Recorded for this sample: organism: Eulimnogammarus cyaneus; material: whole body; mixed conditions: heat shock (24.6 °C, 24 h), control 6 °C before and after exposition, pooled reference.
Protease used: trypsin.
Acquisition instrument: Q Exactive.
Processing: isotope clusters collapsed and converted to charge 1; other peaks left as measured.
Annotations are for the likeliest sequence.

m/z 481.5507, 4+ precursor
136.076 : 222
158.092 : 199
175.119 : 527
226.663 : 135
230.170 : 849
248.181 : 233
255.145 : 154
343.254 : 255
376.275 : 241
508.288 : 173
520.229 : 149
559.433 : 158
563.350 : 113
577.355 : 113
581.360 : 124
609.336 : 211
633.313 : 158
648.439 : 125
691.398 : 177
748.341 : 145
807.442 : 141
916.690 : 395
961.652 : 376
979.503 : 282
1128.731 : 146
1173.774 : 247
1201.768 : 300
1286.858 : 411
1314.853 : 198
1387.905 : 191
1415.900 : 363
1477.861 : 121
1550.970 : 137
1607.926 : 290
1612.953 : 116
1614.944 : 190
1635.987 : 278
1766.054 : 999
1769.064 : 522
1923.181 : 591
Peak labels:
mz,ion
136.08,Imm-Y
158.09,y1-NH3
175.12,y1
230.17,cleaved tag
508.29,y4
559.43,a1
609.34,y5
916.69,a2
979.50,y8
1173.77,a4
1201.77,b4
1286.86,a5
1314.85,b5
1387.91,a6
1415.90,b6
1635.99,b8
1923.18,parent
Top candidate: [+229.1629]-K[+229.1629]K[+229.1629]PC[+57.0215]ITYGLR
Estimated probability: 50%
Not ruled out: [+229.1629]-K[+229.1629]K[+229.1629]PC[+57.0215]LTYGLR (confidence 50%)
Observed mass: 1922.174 Da